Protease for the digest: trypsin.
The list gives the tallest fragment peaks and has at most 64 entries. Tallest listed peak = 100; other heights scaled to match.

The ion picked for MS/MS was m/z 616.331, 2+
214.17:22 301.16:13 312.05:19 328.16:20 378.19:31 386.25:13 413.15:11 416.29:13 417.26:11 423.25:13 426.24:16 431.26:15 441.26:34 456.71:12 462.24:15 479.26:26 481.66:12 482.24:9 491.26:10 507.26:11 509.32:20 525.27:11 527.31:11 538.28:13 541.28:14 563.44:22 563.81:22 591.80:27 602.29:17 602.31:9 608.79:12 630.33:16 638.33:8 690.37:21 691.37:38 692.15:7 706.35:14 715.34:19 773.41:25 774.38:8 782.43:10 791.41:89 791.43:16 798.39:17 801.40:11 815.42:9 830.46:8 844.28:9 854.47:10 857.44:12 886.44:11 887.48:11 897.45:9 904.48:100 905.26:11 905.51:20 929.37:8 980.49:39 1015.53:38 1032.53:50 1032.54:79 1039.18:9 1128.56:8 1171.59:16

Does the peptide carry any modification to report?
Yep: carbamidomethylation on C9.

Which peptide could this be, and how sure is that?
AQQLTAQLC(+57.02)AK
Match confidence: very high, 99%

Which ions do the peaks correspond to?
378.19: y3 | 491.26: y4 | 690.37: y6 | 791.41: y7 | 904.48: y8 | 1032.54: y9 | 328.16: b3 | 854.47: b8 | 602.29: y5-NH3 | 773.41: y7-H2O | 774.38: y7-NH3 | 887.48: y8-NH3 | 1015.53: y9-NH3 | 525.27: b5-NH3

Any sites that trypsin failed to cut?
No, none.